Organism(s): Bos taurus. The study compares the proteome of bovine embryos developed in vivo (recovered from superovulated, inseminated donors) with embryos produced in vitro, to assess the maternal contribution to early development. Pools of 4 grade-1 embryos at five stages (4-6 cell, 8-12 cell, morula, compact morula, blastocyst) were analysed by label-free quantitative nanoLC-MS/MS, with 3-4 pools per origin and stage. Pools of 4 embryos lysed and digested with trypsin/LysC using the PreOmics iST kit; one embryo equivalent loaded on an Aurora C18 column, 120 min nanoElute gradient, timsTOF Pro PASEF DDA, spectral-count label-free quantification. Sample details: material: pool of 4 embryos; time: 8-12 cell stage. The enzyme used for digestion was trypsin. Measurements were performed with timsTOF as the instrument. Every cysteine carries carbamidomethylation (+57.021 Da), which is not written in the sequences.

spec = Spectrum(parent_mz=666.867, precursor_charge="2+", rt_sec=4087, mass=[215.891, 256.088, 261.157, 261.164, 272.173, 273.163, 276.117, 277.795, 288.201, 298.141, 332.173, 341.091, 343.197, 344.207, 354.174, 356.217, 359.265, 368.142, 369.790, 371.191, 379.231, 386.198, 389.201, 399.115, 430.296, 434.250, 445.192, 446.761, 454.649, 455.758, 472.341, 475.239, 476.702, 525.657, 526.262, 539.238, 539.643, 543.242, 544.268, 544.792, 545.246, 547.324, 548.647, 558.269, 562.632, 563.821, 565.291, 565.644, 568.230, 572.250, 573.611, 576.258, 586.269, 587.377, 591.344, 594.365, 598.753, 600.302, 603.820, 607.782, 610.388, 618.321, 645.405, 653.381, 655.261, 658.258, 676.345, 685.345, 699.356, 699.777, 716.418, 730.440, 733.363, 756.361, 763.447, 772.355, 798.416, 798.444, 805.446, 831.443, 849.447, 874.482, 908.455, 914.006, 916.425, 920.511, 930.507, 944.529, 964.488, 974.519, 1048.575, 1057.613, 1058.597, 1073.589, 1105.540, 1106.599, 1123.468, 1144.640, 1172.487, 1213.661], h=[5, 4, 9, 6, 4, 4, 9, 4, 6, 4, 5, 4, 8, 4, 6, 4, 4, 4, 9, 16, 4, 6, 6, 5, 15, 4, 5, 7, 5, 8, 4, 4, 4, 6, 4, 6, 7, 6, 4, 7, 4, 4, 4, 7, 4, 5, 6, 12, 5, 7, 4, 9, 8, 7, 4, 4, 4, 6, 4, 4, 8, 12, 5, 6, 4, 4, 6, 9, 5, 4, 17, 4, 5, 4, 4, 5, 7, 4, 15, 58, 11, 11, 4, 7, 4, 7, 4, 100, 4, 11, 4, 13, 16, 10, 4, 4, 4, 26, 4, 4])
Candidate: TSSILDEDIVLK, secure
Share of listed intensity explained: 34% | Bonds covered: 7 of 11 | Protein match: Erythroid differentiation regulatory factor 1 (EDRF1, A0AAA9TFU8) | Position in protein: 1181-1192 | Organism: Bos taurus | Neutral mass: 1331.719 Da
Fragment annotation:
ion	m/z
b3	276.117
y3	359.265
b4-H2O	371.191
b4	389.201
y10-H2O^2	563.821
y5	587.377
y6	716.418
y7	831.443
y8	944.529
y9	1057.613
y10	1144.640
y11-H2O	1213.661